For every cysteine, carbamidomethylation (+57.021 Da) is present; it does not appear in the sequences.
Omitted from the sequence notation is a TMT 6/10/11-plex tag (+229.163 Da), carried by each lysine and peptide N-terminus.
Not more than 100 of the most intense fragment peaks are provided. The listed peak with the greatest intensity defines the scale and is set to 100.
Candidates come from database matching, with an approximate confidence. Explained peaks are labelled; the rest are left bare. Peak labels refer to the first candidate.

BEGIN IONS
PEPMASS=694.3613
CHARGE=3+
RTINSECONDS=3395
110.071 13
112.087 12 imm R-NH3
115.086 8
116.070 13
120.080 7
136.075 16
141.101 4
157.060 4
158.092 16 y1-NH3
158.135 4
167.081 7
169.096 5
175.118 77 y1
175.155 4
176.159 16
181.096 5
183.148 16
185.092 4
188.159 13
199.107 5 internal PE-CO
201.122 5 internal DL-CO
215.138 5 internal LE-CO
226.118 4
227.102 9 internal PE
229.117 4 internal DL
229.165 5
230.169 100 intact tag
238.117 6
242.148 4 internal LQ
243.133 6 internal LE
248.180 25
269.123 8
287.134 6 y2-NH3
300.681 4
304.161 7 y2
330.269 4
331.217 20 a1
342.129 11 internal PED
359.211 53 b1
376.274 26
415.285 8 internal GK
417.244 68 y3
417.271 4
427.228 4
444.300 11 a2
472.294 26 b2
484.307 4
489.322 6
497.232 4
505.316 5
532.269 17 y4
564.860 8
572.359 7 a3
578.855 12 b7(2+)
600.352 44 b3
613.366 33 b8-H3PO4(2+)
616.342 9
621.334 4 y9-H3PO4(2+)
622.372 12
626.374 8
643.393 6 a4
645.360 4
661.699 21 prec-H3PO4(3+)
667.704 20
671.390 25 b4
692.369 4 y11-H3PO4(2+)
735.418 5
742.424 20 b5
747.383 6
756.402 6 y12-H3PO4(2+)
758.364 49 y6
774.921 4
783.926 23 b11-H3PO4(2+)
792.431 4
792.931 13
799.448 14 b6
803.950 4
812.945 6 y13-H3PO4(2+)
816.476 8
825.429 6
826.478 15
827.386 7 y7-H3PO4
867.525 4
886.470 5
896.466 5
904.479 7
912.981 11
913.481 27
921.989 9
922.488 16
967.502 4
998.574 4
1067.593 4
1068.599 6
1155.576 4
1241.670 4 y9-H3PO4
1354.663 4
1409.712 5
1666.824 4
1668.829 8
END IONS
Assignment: ELQAAGKS[Phospho]PEDLER (confidence 99%)
Chemical formula: C80[13C]8H148N21[15N]2O32P
Calculated monoisotopic mass: 2080.0607 Da
Backbone bonds with an ion: 12 of 13
Order taken from the database: P9-E10

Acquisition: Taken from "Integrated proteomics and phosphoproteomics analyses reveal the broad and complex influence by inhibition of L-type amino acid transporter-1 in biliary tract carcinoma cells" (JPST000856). The sample was obtained from Homo sapiens. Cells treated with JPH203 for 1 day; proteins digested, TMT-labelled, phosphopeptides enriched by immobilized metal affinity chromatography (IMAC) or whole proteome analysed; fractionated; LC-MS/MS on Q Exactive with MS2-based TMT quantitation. The sample: strain: KKU-213; material: biliary tract cancer cells; extract: IMAC phosphopeptide enrichment. Digest: trypsin. Which instrument? Q Exactive.